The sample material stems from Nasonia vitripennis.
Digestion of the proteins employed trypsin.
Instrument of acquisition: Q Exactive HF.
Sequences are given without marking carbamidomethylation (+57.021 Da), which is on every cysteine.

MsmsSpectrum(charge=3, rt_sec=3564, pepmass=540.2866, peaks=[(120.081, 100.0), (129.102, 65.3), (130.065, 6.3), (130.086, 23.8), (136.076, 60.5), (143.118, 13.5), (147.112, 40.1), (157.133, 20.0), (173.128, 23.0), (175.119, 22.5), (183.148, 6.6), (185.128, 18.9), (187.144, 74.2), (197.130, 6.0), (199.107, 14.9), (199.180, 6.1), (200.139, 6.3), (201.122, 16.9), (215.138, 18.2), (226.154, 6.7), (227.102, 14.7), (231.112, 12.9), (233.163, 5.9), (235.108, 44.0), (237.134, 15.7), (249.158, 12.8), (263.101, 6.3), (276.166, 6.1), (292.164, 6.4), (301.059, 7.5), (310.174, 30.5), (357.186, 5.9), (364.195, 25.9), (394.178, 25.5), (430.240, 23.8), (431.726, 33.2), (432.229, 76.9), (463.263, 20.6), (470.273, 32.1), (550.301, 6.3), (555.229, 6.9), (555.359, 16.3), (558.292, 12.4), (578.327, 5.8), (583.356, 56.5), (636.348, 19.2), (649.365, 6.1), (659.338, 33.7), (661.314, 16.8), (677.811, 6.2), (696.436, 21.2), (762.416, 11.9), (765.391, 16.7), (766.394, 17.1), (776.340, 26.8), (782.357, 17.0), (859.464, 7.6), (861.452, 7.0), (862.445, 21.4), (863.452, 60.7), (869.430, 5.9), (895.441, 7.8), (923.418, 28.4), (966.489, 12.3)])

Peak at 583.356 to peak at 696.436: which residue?
Spacing 113.080 -> leucine or isoleucine (L/I), residue mass 113.084.

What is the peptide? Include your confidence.
1. RAELIIFDDNEGVK (prob. 99%)

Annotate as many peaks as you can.
120.08: immonium F; 129.10: y1-H2O; 130.09: y1-NH3; 147.11: y1; 357.19: b3; 470.27: b4; 555.36: a5; 583.36: b5; 661.31: y6; 696.44: b6; 776.34: y7; 923.42: y8

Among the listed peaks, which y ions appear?
y1, y6, y7 and y8.

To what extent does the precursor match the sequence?
The expected m/z is 540.2860, making the error +1.1 ppm.